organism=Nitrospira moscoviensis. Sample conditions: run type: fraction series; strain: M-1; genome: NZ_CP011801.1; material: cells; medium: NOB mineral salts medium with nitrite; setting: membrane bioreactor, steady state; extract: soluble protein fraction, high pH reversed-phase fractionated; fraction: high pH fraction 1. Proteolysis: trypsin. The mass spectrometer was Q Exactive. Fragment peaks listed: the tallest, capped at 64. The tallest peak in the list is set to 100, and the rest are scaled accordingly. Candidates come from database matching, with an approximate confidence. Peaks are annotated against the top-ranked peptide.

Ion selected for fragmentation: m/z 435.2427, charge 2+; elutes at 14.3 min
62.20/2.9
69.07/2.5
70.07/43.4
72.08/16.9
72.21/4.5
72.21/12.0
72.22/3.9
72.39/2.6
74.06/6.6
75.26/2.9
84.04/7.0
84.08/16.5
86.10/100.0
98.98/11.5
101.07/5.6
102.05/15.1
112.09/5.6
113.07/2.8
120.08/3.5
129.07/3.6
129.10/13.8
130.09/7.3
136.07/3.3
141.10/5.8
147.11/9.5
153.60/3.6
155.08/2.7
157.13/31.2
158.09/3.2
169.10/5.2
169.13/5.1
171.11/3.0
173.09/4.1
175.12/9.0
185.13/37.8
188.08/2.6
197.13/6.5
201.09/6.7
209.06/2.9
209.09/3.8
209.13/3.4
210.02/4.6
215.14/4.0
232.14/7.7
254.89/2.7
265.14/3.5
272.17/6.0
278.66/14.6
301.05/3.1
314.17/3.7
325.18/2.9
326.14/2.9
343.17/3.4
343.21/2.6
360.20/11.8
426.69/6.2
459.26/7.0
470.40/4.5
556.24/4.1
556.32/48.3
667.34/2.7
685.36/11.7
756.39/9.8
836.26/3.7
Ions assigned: y1 175.12 | y2 232.14 | y3 360.20 | y4 459.26 | y5 556.32 | y5++ 278.66 | y6 685.36 | y7 756.39 | b2 185.13 | b3 314.17 | y1-NH3 158.09 | y3-NH3 343.17 | y6-H2O 667.34 | a2 157.13 | internal-PV-CO 169.13 | internal-AE-CO 173.09 | internal-PV 197.13 | internal-AE 201.09 | internal-PVQ 325.18 | immonium P 70.07 | immonium V 72.08 | immonium E-H2O 84.04 | immonium L/I 86.10 | immonium Q 101.07 | immonium E 102.05 | immonium R-NH3 112.09
Possible peptides:
* IAEPVQGR (prob. 0.99)
Mods: none; Molecular formula: C37H64N12O12; Mass error: -6.7 ppm; Cleavages seen: 7 of 7; Taxon: Nitrospira moscoviensis; Measured neutral mass: 868.471 Da